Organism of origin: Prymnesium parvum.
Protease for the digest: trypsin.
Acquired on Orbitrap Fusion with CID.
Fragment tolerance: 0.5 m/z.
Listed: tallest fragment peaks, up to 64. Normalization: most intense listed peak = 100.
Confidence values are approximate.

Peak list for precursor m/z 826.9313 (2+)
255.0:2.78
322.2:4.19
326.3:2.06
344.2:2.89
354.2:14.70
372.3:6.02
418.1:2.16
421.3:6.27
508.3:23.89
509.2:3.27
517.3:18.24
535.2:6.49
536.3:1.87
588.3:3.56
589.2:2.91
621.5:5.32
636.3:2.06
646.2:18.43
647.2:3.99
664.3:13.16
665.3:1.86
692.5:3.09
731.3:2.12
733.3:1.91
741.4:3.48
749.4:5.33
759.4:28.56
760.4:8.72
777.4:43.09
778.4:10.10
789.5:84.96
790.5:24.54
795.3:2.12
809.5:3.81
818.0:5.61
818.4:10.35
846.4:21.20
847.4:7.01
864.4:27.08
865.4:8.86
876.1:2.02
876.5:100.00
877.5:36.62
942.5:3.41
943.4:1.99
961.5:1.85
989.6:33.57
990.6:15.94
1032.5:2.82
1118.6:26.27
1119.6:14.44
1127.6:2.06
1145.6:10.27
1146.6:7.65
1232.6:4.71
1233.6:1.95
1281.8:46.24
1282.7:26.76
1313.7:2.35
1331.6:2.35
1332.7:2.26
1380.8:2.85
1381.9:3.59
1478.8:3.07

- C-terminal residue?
  The residue is arginine (R).

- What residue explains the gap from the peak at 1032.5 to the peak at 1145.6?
  A residue mass of 113.1, that of leucine or isoleucine (L/I), matches the observed gap of 113.1.

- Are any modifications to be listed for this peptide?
  No reportable modification.

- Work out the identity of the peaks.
  255.0 (b4-H2O) | 322.2 (y2) | 344.2 (a5) | 354.2 (b5-H2O) | 372.3 (b5) | 421.3 (y3) | 508.3 (y4) | 509.2 (y4 M+1) | 517.3 (b6-H2O) | 535.2 (b6) | 536.3 (b6 M+1) | 621.5 (y5) | 636.3 (a7) | 646.2 (b7-H2O) | 647.2 (b7-H2O M+1) | 664.3 (b7) | 665.3 (b7 M+1) | 692.5 (y6) | 741.4 (y13^2) | 749.4 (a8) | 759.4 (b8-H2O) | 760.4 (b8-H2O M+1) | 777.4 (b8) | 778.4 (b8 M+1) | 789.5 (y7) | 790.5 (y7 M+1) | 818.0 (precursor-H2O^2) | 846.4 (b9-H2O) | 864.4 (b9) | 865.4 (b9 M+1) | 876.5 (y8) | 877.5 (y8 M+1) | 961.5 (b10) | 989.6 (y9) | 990.6 (y9 M+1) | 1032.5 (b11) | 1118.6 (y10) | 1119.6 (y10 M+1) | 1127.6 (b12-H2O) | 1145.6 (b12) | 1146.6 (b12 M+1) | 1232.6 (b13) | 1233.6 (b13 M+1) | 1281.8 (y11) | 1282.7 (y11 M+1) | 1313.7 (b14-H2O) | 1331.6 (b14) | 1332.7 (b14 M+1) | 1380.8 (y12) | 1478.8 (b15)

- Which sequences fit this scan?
  GGGTVYEISPALSVFR
Confidence: very strong, 99%

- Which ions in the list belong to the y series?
  y2, y3, y4, y5, y6, y7, y8, y9, y10, y11, y12 and y13.